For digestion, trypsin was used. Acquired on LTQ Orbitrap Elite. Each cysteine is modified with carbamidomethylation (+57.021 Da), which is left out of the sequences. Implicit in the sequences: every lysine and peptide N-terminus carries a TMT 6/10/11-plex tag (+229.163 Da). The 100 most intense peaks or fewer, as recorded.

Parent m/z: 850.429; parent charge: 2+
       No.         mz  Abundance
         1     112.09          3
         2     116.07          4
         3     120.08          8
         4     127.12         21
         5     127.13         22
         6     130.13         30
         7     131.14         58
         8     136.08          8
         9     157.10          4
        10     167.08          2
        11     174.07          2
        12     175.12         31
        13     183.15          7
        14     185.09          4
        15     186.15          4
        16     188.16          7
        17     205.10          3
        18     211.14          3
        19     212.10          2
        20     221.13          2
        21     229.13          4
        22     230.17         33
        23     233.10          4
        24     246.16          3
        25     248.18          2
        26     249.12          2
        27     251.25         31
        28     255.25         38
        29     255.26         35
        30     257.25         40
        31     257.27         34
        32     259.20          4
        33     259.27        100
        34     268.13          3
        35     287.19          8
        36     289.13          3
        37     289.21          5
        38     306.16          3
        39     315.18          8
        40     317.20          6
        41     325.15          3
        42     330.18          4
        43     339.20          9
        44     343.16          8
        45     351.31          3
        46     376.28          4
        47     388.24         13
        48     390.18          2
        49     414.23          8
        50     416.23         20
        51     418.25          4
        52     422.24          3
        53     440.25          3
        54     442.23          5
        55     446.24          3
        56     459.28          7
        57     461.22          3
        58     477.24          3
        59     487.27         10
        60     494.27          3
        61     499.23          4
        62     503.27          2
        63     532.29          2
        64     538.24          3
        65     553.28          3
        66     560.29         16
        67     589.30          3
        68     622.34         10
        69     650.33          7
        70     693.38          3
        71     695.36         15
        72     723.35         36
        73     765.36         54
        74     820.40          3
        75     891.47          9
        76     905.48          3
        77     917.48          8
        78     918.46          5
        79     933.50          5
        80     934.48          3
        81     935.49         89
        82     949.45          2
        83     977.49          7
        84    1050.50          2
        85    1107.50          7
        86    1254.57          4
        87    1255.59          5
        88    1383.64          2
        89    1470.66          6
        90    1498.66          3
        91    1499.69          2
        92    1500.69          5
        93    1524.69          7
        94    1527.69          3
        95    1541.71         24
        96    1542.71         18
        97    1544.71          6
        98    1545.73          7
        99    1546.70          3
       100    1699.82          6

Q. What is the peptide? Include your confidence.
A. GEAYDPSTGVFTAR - very strong

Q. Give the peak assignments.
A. imm. R-NH3 at 112.09, imm. F at 120.08, reporter ion at 127.12, reporter ion at 127.13, reporter ion at 130.13, reporter ion at 131.14, imm. Y at 136.08, y1 at 175.12, y2-NH3 at 229.13, intact tag at 230.17, y2 at 246.16, a1 at 259.20, b1 at 287.19, y3-NH3 at 330.18, internal PSTG at 343.16, a2 at 388.24, b2 at 416.23, internal PSTGV at 442.23, a3 at 459.28, y4-NH3 at 477.24, b3 at 487.27, y4 at 494.27, internal PSTGVF at 589.30, b5 at 765.36, y9-H2O at 917.48, y9-NH3 at 918.46, y9 at 935.49, b7 at 949.45, b8 at 1050.50

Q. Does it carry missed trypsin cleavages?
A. No missed cleavages.

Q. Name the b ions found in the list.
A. b1, b2, b3, b5, b7 and b8.

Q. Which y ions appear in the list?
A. y1, y2, y4 and y9.